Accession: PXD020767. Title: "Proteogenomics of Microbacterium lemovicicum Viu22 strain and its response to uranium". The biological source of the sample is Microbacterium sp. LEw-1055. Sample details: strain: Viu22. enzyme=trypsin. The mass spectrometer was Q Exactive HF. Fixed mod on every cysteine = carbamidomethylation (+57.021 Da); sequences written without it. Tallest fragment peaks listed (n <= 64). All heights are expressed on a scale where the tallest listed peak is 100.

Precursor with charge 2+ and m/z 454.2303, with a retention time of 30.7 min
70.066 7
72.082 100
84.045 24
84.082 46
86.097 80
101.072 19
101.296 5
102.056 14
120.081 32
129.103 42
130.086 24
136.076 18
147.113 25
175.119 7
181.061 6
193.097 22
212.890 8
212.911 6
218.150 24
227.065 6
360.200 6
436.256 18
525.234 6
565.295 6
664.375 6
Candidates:
  QDVEAFAK | confident
Molecular formula: C40H62N10O14 | Monoisotopic mass: 906.4447 Da | Intensity explained: 69% | Bond coverage: 4 of 7 | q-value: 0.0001 | Neutral mass: 906.446 Da
What each peak is:
70.066 7 none
72.082 100 Imm-V
84.045 24 Imm-E-18
84.082 46 Imm-K-17
86.097 80 none
101.072 19 a1
101.296 5 none
102.056 14 Imm-E
120.081 32 Imm-F
129.103 42 y1-18
130.086 24 y1-17
136.076 18 none
147.113 25 y1
175.119 7 none
181.061 6 none
193.097 22 none
212.890 8 none
212.911 6 none
218.150 24 y2
227.065 6 b2-17
360.200 6 none
436.256 18 y4
525.234 6 b5-18
565.295 6 y5
664.375 6 none